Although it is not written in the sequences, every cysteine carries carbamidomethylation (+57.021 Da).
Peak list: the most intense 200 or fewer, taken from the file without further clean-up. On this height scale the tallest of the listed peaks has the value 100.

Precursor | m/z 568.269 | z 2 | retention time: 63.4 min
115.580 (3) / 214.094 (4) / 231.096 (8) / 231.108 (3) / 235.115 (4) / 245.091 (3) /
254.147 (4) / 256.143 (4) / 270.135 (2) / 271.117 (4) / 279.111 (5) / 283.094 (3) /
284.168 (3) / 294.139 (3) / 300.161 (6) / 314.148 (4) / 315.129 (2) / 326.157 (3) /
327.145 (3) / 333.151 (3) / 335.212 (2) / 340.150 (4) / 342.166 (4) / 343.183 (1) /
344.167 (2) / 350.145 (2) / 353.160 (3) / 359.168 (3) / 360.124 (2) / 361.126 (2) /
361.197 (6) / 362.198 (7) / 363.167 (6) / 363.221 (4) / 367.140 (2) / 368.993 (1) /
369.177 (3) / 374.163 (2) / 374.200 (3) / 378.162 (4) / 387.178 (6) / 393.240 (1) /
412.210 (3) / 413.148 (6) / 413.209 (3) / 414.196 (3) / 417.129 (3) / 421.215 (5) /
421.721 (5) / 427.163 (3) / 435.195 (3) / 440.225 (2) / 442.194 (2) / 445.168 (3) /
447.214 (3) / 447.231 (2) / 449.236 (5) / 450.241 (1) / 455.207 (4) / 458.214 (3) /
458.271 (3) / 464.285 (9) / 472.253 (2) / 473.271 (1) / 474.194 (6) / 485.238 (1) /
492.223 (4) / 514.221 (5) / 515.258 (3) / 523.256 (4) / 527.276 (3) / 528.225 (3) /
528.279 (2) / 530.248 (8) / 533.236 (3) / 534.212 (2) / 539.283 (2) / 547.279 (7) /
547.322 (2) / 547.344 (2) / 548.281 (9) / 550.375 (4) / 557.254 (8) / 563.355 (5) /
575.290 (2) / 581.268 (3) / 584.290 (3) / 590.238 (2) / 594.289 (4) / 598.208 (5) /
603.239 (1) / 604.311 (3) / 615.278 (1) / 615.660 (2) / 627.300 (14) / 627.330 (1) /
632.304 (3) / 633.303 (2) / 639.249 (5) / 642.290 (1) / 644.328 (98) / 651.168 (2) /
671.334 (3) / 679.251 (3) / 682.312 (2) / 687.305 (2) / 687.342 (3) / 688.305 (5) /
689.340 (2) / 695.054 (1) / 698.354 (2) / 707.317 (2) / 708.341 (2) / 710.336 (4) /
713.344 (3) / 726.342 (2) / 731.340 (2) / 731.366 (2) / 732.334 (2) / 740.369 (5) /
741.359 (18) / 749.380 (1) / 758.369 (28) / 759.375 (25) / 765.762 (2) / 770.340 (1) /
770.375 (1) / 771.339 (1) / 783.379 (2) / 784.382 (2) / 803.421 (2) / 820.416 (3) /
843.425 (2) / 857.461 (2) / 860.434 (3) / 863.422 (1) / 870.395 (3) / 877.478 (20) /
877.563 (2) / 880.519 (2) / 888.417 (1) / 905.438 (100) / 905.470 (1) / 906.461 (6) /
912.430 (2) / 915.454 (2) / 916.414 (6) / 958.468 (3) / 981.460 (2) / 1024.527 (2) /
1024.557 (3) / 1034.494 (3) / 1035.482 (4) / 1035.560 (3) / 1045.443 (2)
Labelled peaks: y2 +WR 361.197, y3 +W 547.279, y4 +P 644.328, y5 +N 758.369, y6 +F 905.438, y7 +E 1034.494, b2 +TE 231.096, b3 +F 378.162, y2-NH3 344.167, y3-NH3 530.248, y4-NH3 627.300, y4-NH3++ 314.148, y6-NH3 888.417, b4-H2O 474.194, internal FNP 359.168, y5 isotope 759.375
Assignment: TEFNPWWR 0.99
PTMs: none
Calculated mass: 1134.5247 Da
Intensity explained: 41%
Order not shown by the fragments: W7-R8

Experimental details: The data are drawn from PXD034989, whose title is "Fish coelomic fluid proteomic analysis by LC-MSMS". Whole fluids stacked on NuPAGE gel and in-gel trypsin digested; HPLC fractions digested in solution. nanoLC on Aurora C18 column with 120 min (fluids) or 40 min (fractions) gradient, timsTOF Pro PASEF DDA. Proteins were digested with trypsin. Instrument: timsTOF Pro.